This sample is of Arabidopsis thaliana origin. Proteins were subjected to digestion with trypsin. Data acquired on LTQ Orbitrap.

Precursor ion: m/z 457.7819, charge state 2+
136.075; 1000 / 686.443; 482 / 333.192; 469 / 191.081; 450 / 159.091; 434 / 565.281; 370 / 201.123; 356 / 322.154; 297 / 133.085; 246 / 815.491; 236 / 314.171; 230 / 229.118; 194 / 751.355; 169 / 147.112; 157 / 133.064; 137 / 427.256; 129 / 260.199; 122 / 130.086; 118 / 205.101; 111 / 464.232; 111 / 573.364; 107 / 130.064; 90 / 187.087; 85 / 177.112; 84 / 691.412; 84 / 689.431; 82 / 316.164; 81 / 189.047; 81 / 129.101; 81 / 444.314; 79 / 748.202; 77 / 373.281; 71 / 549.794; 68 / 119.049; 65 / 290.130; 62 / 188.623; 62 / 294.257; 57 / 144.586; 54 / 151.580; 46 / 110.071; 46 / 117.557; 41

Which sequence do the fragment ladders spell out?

Precursor m/z 457.7819, charge 2+, neutral mass 913.549 Da.

y ladder (C-terminus first), start = water + proton (19.018):
y1 147.112: +128.094 = K
y2 260.199: +113.087 = L/I
y3 373.281: +113.082 = L/I
y4 444.314: +71.033 = A
y5 573.364: +129.050 = E
y6 686.443: +113.079 = L/I
y7 815.491: +129.048 = E
Delta mass, final y ion to intact peptide (MH+): 99.07 = V

This spectrum was matched to VEIEALIK, which has a computed mass of 913.548 Da. The mass differences alone cannot distinguish L from I.

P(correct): 0.99
Assigned peaks: y1-H2O 129.101, y1-NH3 130.086, y1 147.112, a2 201.123, b2 229.118, y2 260.199, IEA internal 314.171, y3 373.281, IEAL internal 427.256, y4 444.314, y5 573.364, y6 686.443, y7 815.491